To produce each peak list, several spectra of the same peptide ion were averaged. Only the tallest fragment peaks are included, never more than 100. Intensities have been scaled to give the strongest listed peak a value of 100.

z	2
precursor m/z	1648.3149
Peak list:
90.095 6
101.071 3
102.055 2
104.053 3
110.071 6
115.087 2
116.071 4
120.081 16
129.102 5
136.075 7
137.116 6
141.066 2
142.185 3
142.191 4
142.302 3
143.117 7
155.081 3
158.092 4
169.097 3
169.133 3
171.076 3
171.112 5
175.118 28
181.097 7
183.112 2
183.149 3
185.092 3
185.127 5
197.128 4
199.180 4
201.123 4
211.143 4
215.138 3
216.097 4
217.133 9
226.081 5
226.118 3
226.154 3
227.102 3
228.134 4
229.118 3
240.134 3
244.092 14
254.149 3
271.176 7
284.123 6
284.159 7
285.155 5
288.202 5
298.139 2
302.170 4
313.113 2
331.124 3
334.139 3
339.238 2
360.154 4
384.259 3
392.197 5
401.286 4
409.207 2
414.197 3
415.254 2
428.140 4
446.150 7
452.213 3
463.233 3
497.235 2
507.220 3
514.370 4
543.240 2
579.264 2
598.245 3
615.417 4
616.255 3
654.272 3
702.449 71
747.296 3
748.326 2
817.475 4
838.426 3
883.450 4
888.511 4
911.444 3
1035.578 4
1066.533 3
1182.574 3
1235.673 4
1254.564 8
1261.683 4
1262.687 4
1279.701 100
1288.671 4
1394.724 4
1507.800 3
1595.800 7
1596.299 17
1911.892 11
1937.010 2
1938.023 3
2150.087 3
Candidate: GINESDMVLMPDAST[+57.0215]AVIDPFFADSTLIIR - almost certain, 99%
Chemical formula: C145H231N35O48S2
Monoisotopic mass: 3294.6152 Da
Matched intensity: 65%
Taxon: Escherichia coli
Residues the ladder does not order: G1-I2, S5-D6, V8-V17, P20-F21
Explained peaks:
102.055	immonium E
104.053	immonium M
120.081	immonium F
143.117	a2
158.092	y1-17
171.112	b2
175.118	y1
197.128	int TL-18
201.123	int ID-28
215.138	int TL
216.097	int NE-28
226.081	int NE-18
228.134	int IN
229.118	int ID
244.092	int NE
271.176	y2-17
284.123	int PDA
284.159	int STL-18
285.155	b3
288.202	y2
302.170	int STL
313.113	int NES-18
331.124	int NES
334.139	int FAD
360.154	int DPF
384.259	y3-17
392.197	int PFF
401.286	y3
414.197	b4
415.254	int STLI
446.150	int NESD
463.233	int PFFA
507.220	int DPFF
514.370	y4
598.245	b6-18
615.417	y5
616.255	b6
702.449	y6
747.296	b7
817.475	y7
888.511	y8
1035.578	y9
1261.683	y11-18
1262.687	y11-18 M+1
1279.701	y11
1394.724	y12
1507.800	y13

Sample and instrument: Organism of origin: Escherichia coli. Precursor fragmentation: HCD.